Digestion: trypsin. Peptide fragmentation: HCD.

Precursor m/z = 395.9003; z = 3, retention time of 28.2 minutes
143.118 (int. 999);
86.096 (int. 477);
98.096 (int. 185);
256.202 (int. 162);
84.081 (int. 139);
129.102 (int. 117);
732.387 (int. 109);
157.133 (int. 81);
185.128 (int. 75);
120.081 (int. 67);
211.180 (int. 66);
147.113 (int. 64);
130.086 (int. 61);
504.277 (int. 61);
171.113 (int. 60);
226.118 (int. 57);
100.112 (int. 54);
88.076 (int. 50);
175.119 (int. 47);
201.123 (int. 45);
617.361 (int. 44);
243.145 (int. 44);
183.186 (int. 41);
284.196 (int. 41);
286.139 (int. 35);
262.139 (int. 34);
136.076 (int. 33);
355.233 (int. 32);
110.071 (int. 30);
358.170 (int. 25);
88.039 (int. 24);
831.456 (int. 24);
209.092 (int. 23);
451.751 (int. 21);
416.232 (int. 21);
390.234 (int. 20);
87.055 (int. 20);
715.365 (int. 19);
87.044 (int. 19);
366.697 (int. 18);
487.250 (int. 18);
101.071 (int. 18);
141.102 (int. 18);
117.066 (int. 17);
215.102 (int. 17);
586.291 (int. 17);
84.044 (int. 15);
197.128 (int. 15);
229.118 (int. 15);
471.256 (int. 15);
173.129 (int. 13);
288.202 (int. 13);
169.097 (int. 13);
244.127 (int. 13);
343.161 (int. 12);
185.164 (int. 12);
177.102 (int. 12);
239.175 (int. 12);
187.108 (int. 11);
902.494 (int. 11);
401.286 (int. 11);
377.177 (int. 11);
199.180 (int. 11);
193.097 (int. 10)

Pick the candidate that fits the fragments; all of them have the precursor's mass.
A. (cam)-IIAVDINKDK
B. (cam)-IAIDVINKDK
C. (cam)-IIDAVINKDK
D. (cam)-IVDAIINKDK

A - (cam)-IIAVDINKDK. Ion types: b and y; matched: 14 for A, 9 for B, 9 for C and 6 for D.

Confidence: good, 90%
Interpreted peaks:
m/z 84.081: imm. K-NH3
m/z 86.096: imm. L/I
m/z 87.055: imm. N
m/z 88.039: imm. D
m/z 129.102: y1-H2O
m/z 130.086: y1-NH3
m/z 143.118: a1
m/z 147.113: y1
m/z 157.133: int(IA-CO)
m/z 171.113: b1
m/z 185.128: int(IA)
m/z 187.108: y3-NH3(2+)
m/z 201.123: int(DI-CO)
m/z 215.102: int(VD)
m/z 229.118: int(DI)
m/z 243.145: int(NK)
m/z 244.127: y2-H2O
m/z 256.202: a2
m/z 262.139: y2
m/z 284.196: b2
m/z 286.139: int(AVD)
m/z 343.161: int(DIN)
m/z 355.233: b3
m/z 358.170: int(NKD)
m/z 366.697: y6(2+)
m/z 390.234: y3
m/z 416.232: y7(2+)
m/z 451.751: y8(2+)
m/z 471.256: int(DINK)
m/z 487.250: y4-NH3
m/z 504.277: y4
m/z 617.361: y5
m/z 715.365: y6-NH3
m/z 732.387: y6
m/z 831.456: y7
m/z 902.494: y8